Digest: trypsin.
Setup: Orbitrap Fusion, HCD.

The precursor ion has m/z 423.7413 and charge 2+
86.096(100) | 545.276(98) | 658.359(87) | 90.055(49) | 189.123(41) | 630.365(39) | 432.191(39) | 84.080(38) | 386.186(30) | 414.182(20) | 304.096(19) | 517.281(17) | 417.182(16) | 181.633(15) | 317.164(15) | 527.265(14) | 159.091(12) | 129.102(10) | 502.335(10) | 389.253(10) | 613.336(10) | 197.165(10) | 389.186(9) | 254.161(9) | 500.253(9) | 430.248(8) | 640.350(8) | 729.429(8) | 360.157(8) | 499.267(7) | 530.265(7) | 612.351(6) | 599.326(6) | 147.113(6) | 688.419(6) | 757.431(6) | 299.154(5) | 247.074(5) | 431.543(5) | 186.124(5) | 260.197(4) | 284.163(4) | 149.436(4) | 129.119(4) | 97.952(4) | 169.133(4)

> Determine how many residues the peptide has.
Length: 8 residues.

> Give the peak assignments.
- 90.055: y(1) +A
- 189.123: y(2) +V
- 186.124: b(2) +KG
- 317.164: b(3) +M
- 432.191: b(4) +D
- 545.276: b(5) +L
- 658.359: b(6) +L
- 757.431: b(7) +V
- 299.154: b(3)-H2O
- 414.182: b(4)-H2O
- 527.265: b(5)-H2O
- 640.350: b(6)-H2O
- 517.281: a(5)
- 630.365: a(6)
- 729.429: a(7)
- 247.074: int MD
- 304.096: int GMD
- 360.157: int MDL
- 417.182: int GMDL
- 84.080: imm(K-NH3)
- 86.096: imm(L/I)

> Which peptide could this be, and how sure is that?
KGMDLLVA
Assignment confidence: 99%

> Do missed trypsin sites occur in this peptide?
No cut occurred after K1, so the count is 1.

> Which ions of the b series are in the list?
b2, b3, b4, b5, b6 and b7.

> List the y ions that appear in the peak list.
y1 and y2.

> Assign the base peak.
The identity of the m/z 86.096 peak is imm(L/I): the immonium ion of leucine or isoleucine.